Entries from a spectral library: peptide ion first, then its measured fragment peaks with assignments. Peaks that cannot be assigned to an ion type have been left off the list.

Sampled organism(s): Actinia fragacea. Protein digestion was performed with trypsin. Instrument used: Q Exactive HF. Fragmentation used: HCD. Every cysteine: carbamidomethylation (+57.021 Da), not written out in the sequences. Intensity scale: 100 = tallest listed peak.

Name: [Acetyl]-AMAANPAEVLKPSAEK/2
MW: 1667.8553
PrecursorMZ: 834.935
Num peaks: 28
104.053 30 Imm-M
129.103 23 y1-H2O
130.087 7 y1-NH3
147.113 14 y1
169.098 6 internal-PA
203.085 8 internal-MA
212.103 6 internal-NP
245.096 56 b2
257.125 6 internal-AAN
298.140 9 internal-PAE
316.133 100 b3
387.170 46 b4
388.168 10 internal-MAAN
397.209 12 internal-PAEV
501.214 7 b5
510.293 9 internal-PAEVL
531.278 43 y5
584.833 24 y11 2+
638.387 9 internal-PAEVLK
641.855 13 y12 2+
659.372 14 y6
772.455 13 y7
871.523 12 y8
1000.569 13 y9
1071.606 11 y10
1168.657 65 y11
1282.699 18 y12
1353.735 10 y13
P(correct): 0.99